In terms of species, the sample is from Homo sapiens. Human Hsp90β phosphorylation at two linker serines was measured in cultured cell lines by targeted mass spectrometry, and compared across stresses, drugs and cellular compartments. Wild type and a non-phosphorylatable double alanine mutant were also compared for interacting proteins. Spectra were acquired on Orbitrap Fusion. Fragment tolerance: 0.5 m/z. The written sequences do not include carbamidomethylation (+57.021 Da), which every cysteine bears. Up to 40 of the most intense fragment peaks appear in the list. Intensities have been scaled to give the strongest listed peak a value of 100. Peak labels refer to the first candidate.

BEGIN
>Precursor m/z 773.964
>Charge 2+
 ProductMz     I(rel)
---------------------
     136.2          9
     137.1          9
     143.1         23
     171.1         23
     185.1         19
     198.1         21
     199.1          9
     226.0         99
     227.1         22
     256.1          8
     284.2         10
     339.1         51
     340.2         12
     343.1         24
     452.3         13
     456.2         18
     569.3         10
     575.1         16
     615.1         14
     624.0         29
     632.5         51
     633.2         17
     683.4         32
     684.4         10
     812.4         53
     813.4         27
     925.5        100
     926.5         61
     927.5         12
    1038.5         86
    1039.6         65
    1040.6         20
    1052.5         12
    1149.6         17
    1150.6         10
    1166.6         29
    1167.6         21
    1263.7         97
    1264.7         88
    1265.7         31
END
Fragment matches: 185.1 y1; 343.1 y3; 456.2 y4; 569.3 y5; 683.4 y6; 812.4 y7; 925.5 y8; 1038.5 y9; 1166.6 y10; 1263.7 y11; 632.5 y11++; 171.1 b2; 284.2 b3; 1149.6 y10-NH3; 143.1 a2; 256.1 y2 or a3; 684.4 y6 isotope; 813.4 y7 isotope; 926.5 y8 isotope; 1039.6 y9 isotope; 1150.6 y10-NH3 isotope; 1167.6 y10 isotope; 1264.7 y11 isotope
Possible sequences:
- GLLPQILENLLSAR(+10) 99%
Mods: a heavy SILAC label on R14
Cleavages seen: 11 of 13
From protein: DNA polymerase delta catalytic subunit (POLD1, P28340)
Taxon: Homo sapiens
Precursor neutral mass: 1545.913 Da
Order taken from the database: G1-L2, S12-A13